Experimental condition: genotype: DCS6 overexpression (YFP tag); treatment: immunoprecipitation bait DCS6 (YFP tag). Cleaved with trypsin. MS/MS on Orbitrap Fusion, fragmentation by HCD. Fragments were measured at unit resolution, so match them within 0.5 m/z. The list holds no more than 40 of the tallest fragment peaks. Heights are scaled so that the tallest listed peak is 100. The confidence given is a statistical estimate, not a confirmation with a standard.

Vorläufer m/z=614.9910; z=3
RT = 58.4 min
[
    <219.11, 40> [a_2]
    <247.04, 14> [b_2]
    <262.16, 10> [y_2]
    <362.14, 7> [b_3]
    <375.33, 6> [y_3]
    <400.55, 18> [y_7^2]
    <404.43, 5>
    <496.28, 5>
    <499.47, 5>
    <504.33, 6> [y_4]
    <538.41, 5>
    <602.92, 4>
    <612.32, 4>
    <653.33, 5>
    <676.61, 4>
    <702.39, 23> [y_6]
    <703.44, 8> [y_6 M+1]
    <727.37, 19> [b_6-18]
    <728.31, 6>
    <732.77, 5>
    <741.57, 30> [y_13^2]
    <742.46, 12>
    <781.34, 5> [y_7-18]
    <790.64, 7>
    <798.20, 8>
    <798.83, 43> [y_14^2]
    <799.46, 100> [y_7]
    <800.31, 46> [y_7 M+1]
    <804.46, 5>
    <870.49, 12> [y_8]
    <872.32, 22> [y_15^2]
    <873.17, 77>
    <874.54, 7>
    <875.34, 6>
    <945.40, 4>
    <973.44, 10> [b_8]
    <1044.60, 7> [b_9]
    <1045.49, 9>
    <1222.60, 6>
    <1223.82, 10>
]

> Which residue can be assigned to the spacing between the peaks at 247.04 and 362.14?
Spacing 115.10 -> aspartate (D), residue mass 115.03.

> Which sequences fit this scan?
1. VFDLNRLDAPPTEIDK | confident, 99%

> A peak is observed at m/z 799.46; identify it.
What appears at m/z 799.46 is y_7, namely the last 7 residues (PPTEIDK), charge 1+.

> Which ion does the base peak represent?
What appears at m/z 799.46 is y_7, namely the last 7 residues (PPTEIDK), charge 1+.

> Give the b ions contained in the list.
b2, b3, b8 and b9.

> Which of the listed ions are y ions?
y2, y3, y4, y6, y7, y8, y13, y14 and y15.